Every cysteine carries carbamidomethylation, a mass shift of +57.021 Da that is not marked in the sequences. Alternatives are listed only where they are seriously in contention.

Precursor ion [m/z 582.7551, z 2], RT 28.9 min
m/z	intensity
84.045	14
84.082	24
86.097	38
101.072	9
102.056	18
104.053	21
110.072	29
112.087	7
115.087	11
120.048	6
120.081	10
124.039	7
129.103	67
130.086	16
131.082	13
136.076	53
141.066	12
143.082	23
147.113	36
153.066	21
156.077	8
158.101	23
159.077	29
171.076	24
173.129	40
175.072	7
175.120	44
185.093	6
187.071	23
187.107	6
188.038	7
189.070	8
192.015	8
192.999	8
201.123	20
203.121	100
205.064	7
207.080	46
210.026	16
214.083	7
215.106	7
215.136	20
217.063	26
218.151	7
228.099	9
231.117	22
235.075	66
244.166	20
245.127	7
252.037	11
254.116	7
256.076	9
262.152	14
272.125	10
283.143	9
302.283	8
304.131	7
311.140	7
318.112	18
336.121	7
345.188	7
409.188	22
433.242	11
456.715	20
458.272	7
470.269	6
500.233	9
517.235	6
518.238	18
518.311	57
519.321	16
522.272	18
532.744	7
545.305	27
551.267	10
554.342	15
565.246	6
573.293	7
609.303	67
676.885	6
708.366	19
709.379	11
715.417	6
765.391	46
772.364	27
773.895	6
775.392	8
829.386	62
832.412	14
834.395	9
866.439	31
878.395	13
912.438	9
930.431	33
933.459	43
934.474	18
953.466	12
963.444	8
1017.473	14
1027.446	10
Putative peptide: M[+15.9949]STGYSIM[+15.9949]SR
Chance of being right: 0.99
PTMs: oxidation on M1 and oxidation on M8
Formula: C46H77N13O18S2
Monoisotopic mass: 1163.4951 Da
Taxon: Ectocarpus siliculosus
Order not shown by the fragments: none
Peak labels: immonium L/I = 86.097, immonium M = 104.053, immonium R-17 = 112.087, a1 = 120.048, immonium Y = 136.076, b2-64 = 171.076, y1 = 175.120, a2 = 207.080, b2-18 = 217.063, b2 = 235.075, y2-17 = 245.127, y2 = 262.152, b3-64 = 272.125, b3-18 = 318.112, b3 = 336.121, y3-64 = 345.188, y3 = 409.188, y8-18^2 = 456.715, y4-64 = 458.272, y9-18^2 = 500.233, y4 = 522.272, y5-64 = 545.305, y5 = 609.303, y6-64 = 708.366, y7-64 = 765.391, y6 = 772.364, y7 = 829.386, y8-64 = 866.439, y8 = 930.431, y9-64 = 953.466, y9 = 1017.473

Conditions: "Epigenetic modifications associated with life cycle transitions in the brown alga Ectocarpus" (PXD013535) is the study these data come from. Species of origin: Ectocarpus siliculosus. The sample: strain: Ec32; material: histones from isolated nuclei; extract: acid-extracted histones, SDS-PAGE gel band, protease digest. Enzymatic digestion was performed using trypsin. For these measurements the instrument was Q Exactive HF-X and fragmentation was done by HCD.